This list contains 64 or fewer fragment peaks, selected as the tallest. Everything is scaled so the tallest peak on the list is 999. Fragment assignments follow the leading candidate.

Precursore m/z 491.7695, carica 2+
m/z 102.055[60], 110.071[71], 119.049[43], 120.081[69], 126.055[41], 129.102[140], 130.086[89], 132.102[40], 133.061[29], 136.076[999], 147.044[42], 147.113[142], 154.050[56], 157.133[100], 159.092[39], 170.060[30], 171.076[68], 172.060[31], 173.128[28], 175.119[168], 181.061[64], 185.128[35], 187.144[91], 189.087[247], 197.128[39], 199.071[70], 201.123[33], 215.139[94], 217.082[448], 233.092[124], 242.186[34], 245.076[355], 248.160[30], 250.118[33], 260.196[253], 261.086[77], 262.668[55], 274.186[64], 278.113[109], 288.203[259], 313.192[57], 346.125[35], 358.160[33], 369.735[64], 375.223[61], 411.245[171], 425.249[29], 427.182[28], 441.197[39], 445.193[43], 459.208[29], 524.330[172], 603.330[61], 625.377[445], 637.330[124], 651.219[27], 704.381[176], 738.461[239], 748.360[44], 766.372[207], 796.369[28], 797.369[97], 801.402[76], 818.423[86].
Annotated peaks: 175.119 -> y1 | 274.186 -> y2 | 411.245 -> y3 | 524.330 -> y4 | 262.668 -> y4 2+ | 625.377 -> y5 | 313.192 -> y5 2+ | 738.461 -> y6 | 369.735 -> y6 2+ | 245.076 -> b2 | 358.160 -> b3 | 459.208 -> b4 | 425.249 -> y7-H2O 2+ | 441.197 -> b4-H2O | 217.082 -> a2 | 102.055 -> immonium E | 110.071 -> immonium H
Interpretation: DELTLHVR
Confidence in the match: 99%
Calculated mass: 981.5243 Da
Precursor error: +0.1 ppm
Intensity explained: 35%
Cleavages seen: 6 of 7
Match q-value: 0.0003
Measured neutral mass: 981.524 Da

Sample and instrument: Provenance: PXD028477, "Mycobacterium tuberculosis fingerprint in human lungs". Organisms in this study: Homo sapiens and Mycobacterium tuberculosis H37Rv. Recorded for this sample: material: exhaled breath condensate; extract: total protein, trypsin digest. Protease used: trypsin. The data come from Q Exactive HF-X.